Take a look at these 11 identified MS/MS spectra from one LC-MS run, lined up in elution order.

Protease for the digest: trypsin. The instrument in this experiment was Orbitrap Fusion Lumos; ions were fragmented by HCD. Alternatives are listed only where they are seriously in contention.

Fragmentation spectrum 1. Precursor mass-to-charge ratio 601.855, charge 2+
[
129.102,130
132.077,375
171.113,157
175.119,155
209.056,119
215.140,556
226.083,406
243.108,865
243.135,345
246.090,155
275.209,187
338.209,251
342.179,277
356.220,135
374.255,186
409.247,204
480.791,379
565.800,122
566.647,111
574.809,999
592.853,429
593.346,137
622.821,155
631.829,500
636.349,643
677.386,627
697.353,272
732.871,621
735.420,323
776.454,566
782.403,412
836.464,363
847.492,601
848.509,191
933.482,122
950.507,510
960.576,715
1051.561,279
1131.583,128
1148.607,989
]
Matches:
1) EILAVSLSDKK | almost certain, 99%
Annotated peaks: 129.10 = y(1)-H2O+; 215.14 = a(2)+; 243.14 = b(2)+; 275.21 = y(2)+; 338.21 = b(3)-H2O+; 356.22 = b(3)+; 409.25 = b(4)-H2O+; 480.79 = y(9)++; 592.85 = precursor-H2O++; 593.35 = precursor-NH3++; 677.39 = y(6)+; 776.45 = y(7)+; 847.49 = y(8)+; 960.58 = y(9)+
Apparently also in the isolation window: NQVAMNPTNTVFDAKR, 3+, precursor 602.64. Ions: 175.12 = y(1)+; 243.11 = b(2)+; 342.18 = b(3)+; 374.26 = y(3)+; 636.35 = y(5)+; 735.42 = y(6)+; 836.46 = y(7)+; 950.51 = y(8)+; 1051.56 = y(9)+; 1148.61 = y(10)+

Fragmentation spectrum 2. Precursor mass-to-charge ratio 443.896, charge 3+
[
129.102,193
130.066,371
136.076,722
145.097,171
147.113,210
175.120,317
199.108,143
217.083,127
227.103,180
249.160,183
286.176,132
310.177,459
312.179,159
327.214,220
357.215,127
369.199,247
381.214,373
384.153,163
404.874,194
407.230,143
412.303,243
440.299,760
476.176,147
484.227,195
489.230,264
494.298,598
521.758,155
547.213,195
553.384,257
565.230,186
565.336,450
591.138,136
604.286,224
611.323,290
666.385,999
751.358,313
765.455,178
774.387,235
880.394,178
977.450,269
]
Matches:
1) GGASEYVTALAYK | almost certain, 99%
Annotated peaks: 129.10 = y(1)-H2O+; 136.08 = immonium Y; 147.11 = y(1)+; 217.08 = int(SE); 286.18 = int(TAL); 310.18 = y(2)+; 357.22 = int(TALA); 381.21 = y(3)+; 384.15 = b(5)-H2O+; 494.30 = y(4)+; 547.21 = b(6)-H2O+; 565.23 = b(6)+; 565.34 = y(5)+; 666.39 = y(6)+; 765.46 = y(7)+
Apparently also in the isolation window: RVALLQDPEFYEHR, 4+, precursor 443.98. Ions: 175.12 = y(1)+; 312.18 = y(2)+; 327.21 = b(3)+; 440.30 = b(4)+; 553.38 = b(5)+; 604.29 = y(4)+; 751.36 = y(5)+; 880.39 = y(6)+; 977.45 = y(7)+

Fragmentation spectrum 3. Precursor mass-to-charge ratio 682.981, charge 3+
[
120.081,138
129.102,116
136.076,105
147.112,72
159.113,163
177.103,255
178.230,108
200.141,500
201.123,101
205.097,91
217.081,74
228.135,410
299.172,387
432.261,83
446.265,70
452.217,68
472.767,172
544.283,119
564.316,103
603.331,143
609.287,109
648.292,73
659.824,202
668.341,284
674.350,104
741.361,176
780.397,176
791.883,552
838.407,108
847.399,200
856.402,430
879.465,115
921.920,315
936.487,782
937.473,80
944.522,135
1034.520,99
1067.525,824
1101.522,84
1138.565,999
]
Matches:
1) GFMETYYDDHLKDLGSR | highly likely, 90%
Annotated peaks: 120.08 = immonium F; 136.08 = immonium Y; 177.10 = a(2)+; 205.10 = b(2)+; 432.26 = y(4)+; 659.82 = y(11)++; 741.36 = y(12)++; 791.88 = y(13)++; 847.40 = y(14)-H2O++; 856.40 = y(14)++; 921.92 = y(15)++; 1138.57 = y(10)-NH3+
Apparently also in the isolation window: NLAMGVNLTSMSK, 2+, precursor 683.35. Ions: 147.11 = y(1)+; 228.14 = b(2)+; 299.17 = b(3)+; 452.22 = y(4)+; 780.40 = y(7)+; 879.47 = y(8)+; 936.49 = y(9)+; 1067.53 = y(10)+

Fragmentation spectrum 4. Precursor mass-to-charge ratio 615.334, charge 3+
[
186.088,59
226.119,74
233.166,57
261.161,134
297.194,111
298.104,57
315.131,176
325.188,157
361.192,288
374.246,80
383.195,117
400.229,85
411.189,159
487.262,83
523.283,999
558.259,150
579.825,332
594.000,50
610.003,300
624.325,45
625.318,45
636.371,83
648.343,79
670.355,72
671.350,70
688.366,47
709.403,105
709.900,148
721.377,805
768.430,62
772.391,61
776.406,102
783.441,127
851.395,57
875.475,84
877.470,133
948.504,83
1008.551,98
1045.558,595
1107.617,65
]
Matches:
1) RVPEVQLM[Oxidation]VQSSWLR | highly likely, 90%
Annotated peaks: 594.00 = precursor-CH4SO+++; 648.34 = y(5)+; 709.40 = b(6)+; 776.41 = y(6)+; 875.48 = y(7)+
Apparently also in the isolation window: QGEIFLLPAGVPHSPQR, 3+, precursor 616.01. Ions: 186.09 = b(2)+; 315.13 = b(3)+; 400.23 = y(3)+; 487.26 = y(4)+; 624.33 = y(5)+; 688.37 = b(6)+; 721.38 = y(6)+; 877.47 = y(8)+; 948.50 = y(9)+; 1045.56 = y(10)+

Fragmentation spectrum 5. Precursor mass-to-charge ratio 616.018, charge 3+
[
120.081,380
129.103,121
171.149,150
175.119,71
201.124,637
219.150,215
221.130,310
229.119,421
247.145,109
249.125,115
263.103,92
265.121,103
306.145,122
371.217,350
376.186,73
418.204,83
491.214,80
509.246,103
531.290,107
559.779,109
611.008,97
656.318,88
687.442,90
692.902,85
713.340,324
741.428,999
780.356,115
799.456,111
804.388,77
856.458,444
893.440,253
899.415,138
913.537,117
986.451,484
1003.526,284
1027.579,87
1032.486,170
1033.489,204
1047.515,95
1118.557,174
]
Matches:
1) TFTLDIKNPEGIAVISK | highly likely, 90%
Annotated peaks: 120.08 = immonium F; 129.10 = y(1)-H2O+; 221.13 = a(2)+; 249.13 = b(2)+; 687.44 = y(7)+; 799.46 = y(15)++; 913.54 = y(9)+; 1027.58 = y(10)+

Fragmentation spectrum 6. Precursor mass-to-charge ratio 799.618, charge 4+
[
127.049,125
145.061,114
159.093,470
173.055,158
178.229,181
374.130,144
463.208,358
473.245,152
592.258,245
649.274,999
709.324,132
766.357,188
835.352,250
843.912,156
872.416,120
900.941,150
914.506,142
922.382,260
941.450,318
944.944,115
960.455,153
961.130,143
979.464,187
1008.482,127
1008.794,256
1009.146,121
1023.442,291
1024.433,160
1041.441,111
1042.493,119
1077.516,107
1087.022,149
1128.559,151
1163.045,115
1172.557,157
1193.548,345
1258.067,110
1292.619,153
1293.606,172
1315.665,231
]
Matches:
1) GDSGGPLVC[Carbamidomethyl]QHEETWHLVGITSWGEGC[Carbamidomethyl]AR | highly likely, 90%
Annotated peaks: 145.06 = a(2)+; 159.09 = immonium W; 173.06 = b(2)+; 374.13 = b(5)+; 463.21 = y(4)+; 592.26 = y(5)+; 649.27 = y(6)+; 835.35 = y(7)+; 922.38 = y(8)+; 941.45 = y(24)+++; 960.46 = y(25)+++; 979.46 = y(26)+++; 1008.48 = y(27)+++; 1023.44 = y(9)+; 1087.02 = b(20)++; 1128.56 = b(21)-H2O++; 1172.56 = b(22)-NH3++; 1193.55 = y(11)+; 1292.62 = y(12)+; 1293.61 = b(24)-H2O++

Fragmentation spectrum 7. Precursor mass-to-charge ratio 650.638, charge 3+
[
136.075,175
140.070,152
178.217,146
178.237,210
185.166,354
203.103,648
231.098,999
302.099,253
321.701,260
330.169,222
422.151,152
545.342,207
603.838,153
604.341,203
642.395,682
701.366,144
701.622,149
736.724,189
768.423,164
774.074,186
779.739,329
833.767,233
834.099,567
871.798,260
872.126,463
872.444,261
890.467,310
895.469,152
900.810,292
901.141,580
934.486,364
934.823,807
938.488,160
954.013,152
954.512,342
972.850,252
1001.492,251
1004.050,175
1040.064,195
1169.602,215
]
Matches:
1) DDAIC[Carbamidomethyl]FNIDEDPGTVLR | highly likely, 90%
Annotated peaks: 302.10 = b(3)+; 321.70 = y(6)++; 545.34 = y(5)+; 642.40 = y(6)+; 1001.49 = y(9)+

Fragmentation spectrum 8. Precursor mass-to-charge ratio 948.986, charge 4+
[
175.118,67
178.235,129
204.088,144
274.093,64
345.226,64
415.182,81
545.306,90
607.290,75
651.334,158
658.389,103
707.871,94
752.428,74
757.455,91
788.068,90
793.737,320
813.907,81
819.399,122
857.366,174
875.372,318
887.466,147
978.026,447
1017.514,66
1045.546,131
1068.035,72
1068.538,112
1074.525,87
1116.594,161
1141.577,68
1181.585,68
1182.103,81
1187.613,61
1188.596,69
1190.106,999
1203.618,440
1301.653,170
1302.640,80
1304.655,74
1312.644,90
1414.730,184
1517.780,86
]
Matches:
1) DGIEPGHIPGTINIPFTDFLTEDGLEKSPEEIRR | highly likely, 90%
Annotated peaks: 175.12 = y(1)+; 415.18 = b(4)+; 651.33 = b(13)++; 707.87 = b(14)++; 793.74 = y(20)+++; 819.40 = b(8)+; 1017.51 = y(17)++; 1068.04 = b(20)++; 1068.54 = b(20)++ iso1; 1074.53 = b(11)+; 1141.58 = y(19)++; 1181.59 = y(20)-NH3++; 1187.61 = b(12)+; 1190.11 = y(20)++; 1301.65 = b(13)+; 1414.73 = b(14)+

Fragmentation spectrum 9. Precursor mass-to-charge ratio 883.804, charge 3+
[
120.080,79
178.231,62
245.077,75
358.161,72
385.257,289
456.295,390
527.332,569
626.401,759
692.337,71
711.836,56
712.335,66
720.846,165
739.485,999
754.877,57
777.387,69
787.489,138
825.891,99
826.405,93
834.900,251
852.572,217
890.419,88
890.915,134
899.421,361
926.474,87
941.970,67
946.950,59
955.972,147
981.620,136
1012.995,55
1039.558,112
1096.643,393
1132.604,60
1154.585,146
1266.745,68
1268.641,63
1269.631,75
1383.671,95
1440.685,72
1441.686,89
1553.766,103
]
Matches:
1) FGGVLHLSDLDNDGLDEIIVAAPLR | almost certain, 99%
Annotated peaks: 120.08 = immonium F; 245.08 = int(DE); 358.16 = int(LDE); 385.26 = y(3)+; 456.30 = y(4)+; 527.33 = y(5)+; 626.40 = y(6)+; 692.34 = b(13)++; 711.84 = b(14)-H2O++; 712.34 = b(14)-NH3++; 720.85 = b(14)++; 739.49 = y(7)+; 777.39 = b(15)++; 825.89 = b(16)-H2O++; 834.90 = b(16)++; 852.57 = y(8)+; 890.42 = b(17)-H2O++; 890.92 = b(17)-NH3++; 899.42 = b(17)++; 926.47 = b(9)+; 946.95 = b(18)-H2O++; 955.97 = b(18)++; 981.62 = y(9)+; 1039.56 = b(10)+; 1096.64 = y(10)+; 1154.59 = b(11)+; 1266.75 = y(12)+; 1268.64 = b(12)+; 1383.67 = b(13)+; 1440.69 = b(14)+; 1441.69 = b(14)+ iso1; 1553.77 = b(15)+

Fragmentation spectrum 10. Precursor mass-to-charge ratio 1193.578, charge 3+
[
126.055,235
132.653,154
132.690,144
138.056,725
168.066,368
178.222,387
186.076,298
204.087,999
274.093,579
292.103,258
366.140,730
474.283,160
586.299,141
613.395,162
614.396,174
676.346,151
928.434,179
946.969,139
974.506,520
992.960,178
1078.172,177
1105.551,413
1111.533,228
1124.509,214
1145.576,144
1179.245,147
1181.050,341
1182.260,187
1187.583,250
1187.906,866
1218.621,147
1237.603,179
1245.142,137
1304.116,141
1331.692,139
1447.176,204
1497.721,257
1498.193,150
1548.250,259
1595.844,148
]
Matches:
1) FVTHTTC[Carbamidomethyl]QDSLGLQEHETYLIMGQISDLWR | highly likely, 90%
Annotated peaks: 474.28 = y(3)+; 586.30 = b(5)+; 676.35 = y(5)+; 974.51 = y(8)+; 1105.55 = y(9)+; 1111.53 = y(28)+++; 1124.51 = b(19)++; 1181.05 = b(20)++; 1187.58 = precursor-H2O+++; 1187.91 = precursor-NH3+++; 1218.62 = y(10)+; 1237.60 = b(21)++; 1245.14 = y(21)++; 1331.69 = y(11)+; 1595.84 = y(13)+

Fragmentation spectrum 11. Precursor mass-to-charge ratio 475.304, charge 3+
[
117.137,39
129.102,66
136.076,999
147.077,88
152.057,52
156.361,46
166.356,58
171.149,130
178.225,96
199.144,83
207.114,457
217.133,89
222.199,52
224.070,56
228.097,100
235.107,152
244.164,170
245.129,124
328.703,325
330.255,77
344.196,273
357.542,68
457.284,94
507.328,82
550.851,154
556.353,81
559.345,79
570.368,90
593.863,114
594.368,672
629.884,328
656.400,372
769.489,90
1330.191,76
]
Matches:
1) VVPFVLLPLEIGK | highly likely, 90%
Annotated peaks: 129.10 = y(1)-H2O+; 171.15 = a(2)+; 199.14 = b(2)+; 328.70 = y(6)++; 556.35 = y(10)-NH3++; 559.35 = y(5)+; 656.40 = y(6)+; 769.49 = y(7)+